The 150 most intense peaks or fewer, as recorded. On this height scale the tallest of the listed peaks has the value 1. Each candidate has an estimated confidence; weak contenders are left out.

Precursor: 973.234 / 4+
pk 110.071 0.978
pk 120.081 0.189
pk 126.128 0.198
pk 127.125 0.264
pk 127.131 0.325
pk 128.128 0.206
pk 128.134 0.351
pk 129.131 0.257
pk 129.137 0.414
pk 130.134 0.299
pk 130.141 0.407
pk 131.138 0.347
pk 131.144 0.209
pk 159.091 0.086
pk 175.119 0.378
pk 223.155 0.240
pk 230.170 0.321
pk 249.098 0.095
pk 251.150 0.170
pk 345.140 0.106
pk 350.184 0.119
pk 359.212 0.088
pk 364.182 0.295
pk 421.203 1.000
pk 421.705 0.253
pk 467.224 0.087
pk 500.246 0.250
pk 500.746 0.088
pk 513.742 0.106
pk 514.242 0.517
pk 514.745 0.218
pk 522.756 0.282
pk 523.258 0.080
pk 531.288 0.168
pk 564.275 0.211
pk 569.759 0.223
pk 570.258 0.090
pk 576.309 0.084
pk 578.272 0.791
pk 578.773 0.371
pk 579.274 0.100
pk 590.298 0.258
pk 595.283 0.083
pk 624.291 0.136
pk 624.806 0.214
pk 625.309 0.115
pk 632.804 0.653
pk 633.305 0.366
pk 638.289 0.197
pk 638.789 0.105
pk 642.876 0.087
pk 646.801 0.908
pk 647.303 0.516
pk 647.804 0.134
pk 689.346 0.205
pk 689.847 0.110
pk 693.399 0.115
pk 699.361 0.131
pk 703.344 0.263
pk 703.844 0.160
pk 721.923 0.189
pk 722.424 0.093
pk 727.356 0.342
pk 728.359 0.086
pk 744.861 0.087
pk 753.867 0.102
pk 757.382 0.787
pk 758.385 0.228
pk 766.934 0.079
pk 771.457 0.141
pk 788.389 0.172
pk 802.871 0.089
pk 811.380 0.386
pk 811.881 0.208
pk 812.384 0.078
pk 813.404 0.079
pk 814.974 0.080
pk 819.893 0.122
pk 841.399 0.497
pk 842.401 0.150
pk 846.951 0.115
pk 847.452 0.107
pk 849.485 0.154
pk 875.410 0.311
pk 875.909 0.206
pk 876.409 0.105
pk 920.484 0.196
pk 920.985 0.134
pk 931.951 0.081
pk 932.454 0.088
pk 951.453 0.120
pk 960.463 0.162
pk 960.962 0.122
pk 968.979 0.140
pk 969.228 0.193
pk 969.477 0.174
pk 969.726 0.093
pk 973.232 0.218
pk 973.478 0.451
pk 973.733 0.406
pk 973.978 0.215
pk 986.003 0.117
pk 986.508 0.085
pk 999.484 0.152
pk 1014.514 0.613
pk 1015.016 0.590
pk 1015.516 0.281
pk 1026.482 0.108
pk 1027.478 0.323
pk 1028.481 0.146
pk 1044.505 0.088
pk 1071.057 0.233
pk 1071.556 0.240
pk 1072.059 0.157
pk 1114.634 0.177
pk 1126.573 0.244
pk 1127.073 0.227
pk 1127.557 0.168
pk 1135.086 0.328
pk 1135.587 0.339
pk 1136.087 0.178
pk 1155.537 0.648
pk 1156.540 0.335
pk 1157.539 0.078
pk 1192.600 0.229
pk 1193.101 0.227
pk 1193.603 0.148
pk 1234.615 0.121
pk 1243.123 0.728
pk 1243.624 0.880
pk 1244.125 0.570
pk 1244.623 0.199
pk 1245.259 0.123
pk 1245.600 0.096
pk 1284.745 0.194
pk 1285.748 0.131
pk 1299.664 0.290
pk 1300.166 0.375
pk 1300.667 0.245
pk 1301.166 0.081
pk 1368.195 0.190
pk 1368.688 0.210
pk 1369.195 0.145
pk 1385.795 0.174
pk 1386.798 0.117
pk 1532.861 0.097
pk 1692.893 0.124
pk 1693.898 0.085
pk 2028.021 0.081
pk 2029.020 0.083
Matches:
- (tmt)-EGSSHNWQHITDQIGMFC(cam)FTGLK(tmt)PEQVER	confident, 99%
Modifications: a TMT 6/10/11-plex tag on the N-terminus, carbamidomethylation on C18 and a TMT 6/10/11-plex tag on K23
Calculated mass: 3888.9082 Da
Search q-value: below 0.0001
From protein: Aspartate aminotransferase, mitochondrial (Got2, P05202)
Taxon: Mus musculus
Neutral mass: 3888.907 Da
Residues the ladder does not order: G2-S4, G21-L22, P24-E25, Q26-E28
Explained peaks: 175.119 (y1); 531.288 (y4); 757.382 (y6); 1114.634 (y7); 1284.745 (y9); 642.876 (y9++); 1385.795 (y10); 693.399 (y10++); 1532.861 (y11); 766.934 (y11++); 1692.893 (y12); 846.951 (y12++); 920.484 (y13++); 986.003 (y14++); 2028.021 (y15); 1014.514 (y15++); 1071.057 (y16++); 1135.086 (y17++); 1192.600 (y18++); 1243.123 (y19++); 1299.664 (y20++); 1368.195 (y21++); 359.212 (b1); 590.298 (b4); 727.356 (b5); 364.182 (b5++); 841.399 (b6); 421.203 (b6++); 1027.478 (b7); 514.242 (b7++); 1155.537 (b8); 578.272 (b8++); 646.801 (b9++); 703.344 (b10++); 753.867 (b11++); 811.380 (b12++); 875.410 (b13++); 931.951 (b14++); 960.463 (b15++); 1126.573 (y17-NH3++); 1234.615 (y19-NH3++); 569.759 (b8-NH3++); 638.289 (b9-NH3++); 744.861 (b11-H2O++); 802.871 (b12-NH3++); 951.453 (b15-H2O++); 699.361 (a5); 813.404 (a6); 999.484 (a7); 968.979 (precursor-NH3++++); 973.232 (precursor++++); 223.155 (internal HI-CO); 251.150 (internal HI); 345.140 (internal TDQ); 467.224 (internal HITD); 110.071 (immonium H); 120.081 (immonium F); 159.091 (immonium W); 230.170 (cleaved tag); 126.128 (reporter ion); 127.125 (reporter ion); 127.131 (reporter ion); 128.128 (reporter ion); 128.134 (reporter ion); 129.131 (reporter ion); 129.137 (reporter ion); 130.134 (reporter ion); 130.141 (reporter ion); 131.138 (reporter ion); 131.144 (reporter ion); 421.705 (b6++ isotope); 514.745 (b7++ isotope); 570.258 (b8-NH3++ isotope); 578.773 (b8++ isotope); 579.274 (b8++ 2nd isotope); 638.789 (b9-NH3++ isotope); 647.303 (b9++ isotope); 647.804 (b9++ 2nd isotope); 703.844 (b10++ isotope); 728.359 (b5 isotope); 758.385 (y6 isotope); 811.881 (b12++ isotope); 812.384 (b12++ 2nd isotope); 842.401 (b6 isotope); 847.452 (y12++ isotope); 875.909 (b13++ isotope); 876.409 (b13++ 2nd isotope); 920.985 (y13++ isotope); 932.454 (b14++ isotope); 960.962 (b15++ isotope); 969.228 (precursor-NH3++++ isotope); 969.477 (precursor-NH3++++ 2nd isotope); 969.726 (precursor-NH3++++ 3rd isotope); 973.478 (precursor++++ isotope); 973.733 (precursor++++ 2nd isotope); 973.978 (precursor++++ 3rd isotope); 986.508 (y14++ isotope); 1015.016 (y15++ isotope); 1015.516 (y15++ 2nd isotope); 1028.481 (b7 isotope); 1071.556 (y16++ isotope); 1072.059 (y16++ 2nd isotope); 1127.073 (y17-NH3++ isotope); 1135.587 (y17++ isotope); 1136.087 (y17++ 2nd isotope); 1156.540 (b8 isotope); 1157.539 (b8 2nd isotope); 1193.101 (y18++ isotope); 1193.603 (y18++ 2nd isotope); 1243.624 (y19++ isotope); 1244.125 (y19++ 2nd isotope); 1244.623 (y19++ 3rd isotope); 1285.748 (y9 isotope); 1300.166 (y20++ isotope); 1300.667 (y20++ 2nd isotope); 1301.166 (y20++ 3rd isotope); 1368.688 (y21++ isotope); 1369.195 (y21++ 2nd isotope); 1386.798 (y10 isotope); 1693.898 (y12 isotope); 2029.020 (y15 isotope)

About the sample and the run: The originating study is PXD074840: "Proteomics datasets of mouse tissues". Organism(s): Mus musculus. Sample details: strain: C57BL/6N; sex: male and female mixed in TMT set. For digestion, trypsin was used. Precursors were fragmented using HCD; instrument: Orbitrap Exploris 240.